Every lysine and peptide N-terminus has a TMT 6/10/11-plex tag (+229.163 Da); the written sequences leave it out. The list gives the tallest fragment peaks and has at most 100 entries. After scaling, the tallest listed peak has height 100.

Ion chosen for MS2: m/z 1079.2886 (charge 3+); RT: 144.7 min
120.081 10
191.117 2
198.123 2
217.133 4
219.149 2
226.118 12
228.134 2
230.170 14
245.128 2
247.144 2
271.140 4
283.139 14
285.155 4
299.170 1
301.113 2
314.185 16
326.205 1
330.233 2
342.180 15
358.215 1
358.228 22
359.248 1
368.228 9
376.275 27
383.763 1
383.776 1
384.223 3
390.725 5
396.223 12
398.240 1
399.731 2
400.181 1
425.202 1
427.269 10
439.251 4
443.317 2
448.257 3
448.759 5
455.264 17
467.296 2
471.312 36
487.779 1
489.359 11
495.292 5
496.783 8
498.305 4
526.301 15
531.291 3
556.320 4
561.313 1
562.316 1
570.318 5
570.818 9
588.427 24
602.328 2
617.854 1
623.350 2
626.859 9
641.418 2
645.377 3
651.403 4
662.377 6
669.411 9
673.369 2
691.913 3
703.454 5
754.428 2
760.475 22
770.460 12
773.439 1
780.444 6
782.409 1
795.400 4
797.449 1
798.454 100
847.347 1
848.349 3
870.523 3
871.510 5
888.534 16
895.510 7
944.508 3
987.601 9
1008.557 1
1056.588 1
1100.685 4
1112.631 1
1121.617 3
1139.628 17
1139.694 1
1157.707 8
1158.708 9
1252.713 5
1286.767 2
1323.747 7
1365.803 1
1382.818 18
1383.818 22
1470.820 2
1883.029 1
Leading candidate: QLPTEPPFIAFVGNLPQGLVQGDVIK (0.99)
Calculated monoisotopic mass: 3234.8422 Da
Mass error: +0.5 ppm
Explained intensity: 80%
Backbone bonds with an ion: 19 of 25
Measured neutral mass: 3234.844 Da
Annotation: imm(F) = 120.08 | internal PQ-CO = 198.12 | internal PF-CO = 217.13 | internal FV-CO = 219.15 | internal PQ = 226.12 | internal NL = 228.13 | tag ion = 230.17 | internal PF = 245.13 | internal FV = 247.14 | internal VGN = 271.14 | internal PQG = 283.14 | internal GNL = 285.16 | internal QGL = 299.17 | internal QGD = 301.11 | a1 = 330.23 | internal PPF = 342.18 | internal PFI = 358.22 | b1 = 358.23 | y1-NH3 = 359.25 | y1 = 376.28 | internal VGNL = 384.22 | internal LPQG = 396.22 | internal QGLV = 398.24 | internal VQGD = 400.18 | internal PTEP = 425.20 | a2 = 443.32 | internal PPFI = 455.26 | b2 = 471.31 | y2 = 489.36 | internal PQGLV = 495.29 | internal PPFIA = 526.30 | y3 = 588.43 | internal PQGLVQ = 623.35 | a4 = 641.42 | b4-H2O = 651.40 | b4 = 669.41 | internal PPFIAF = 673.37 | y11^2 = 691.91 | y4 = 703.45 | y5 = 760.48 | a5 = 770.46 | b5-H2O = 780.44 | b5 = 798.45 | y6-H2O = 870.52 | y6-NH3 = 871.51 | y6 = 888.53 | b6 = 895.51 | y7 = 987.60 | y8 = 1100.69 | b8-H2O = 1121.62 | b8 = 1139.63 | y9-H2O = 1139.69 | y9 = 1157.71 | y9 M+1 = 1158.71 | b9 = 1252.71 | b10 = 1323.75 | y11-NH3 = 1365.80 | y11 = 1382.82 | y11 M+1 = 1383.82 | b11 = 1470.82

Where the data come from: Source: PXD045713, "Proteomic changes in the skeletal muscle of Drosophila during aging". Source organism: Drosophila melanogaster. The sample: run type: fraction series; strain: w1118; material: thorax (skeletal muscle), male; mixed conditions: age 1 week and 8 weeks; fraction: 8. Protein cleavage by trypsin. How were the spectra acquired? On Orbitrap Fusion, using HCD.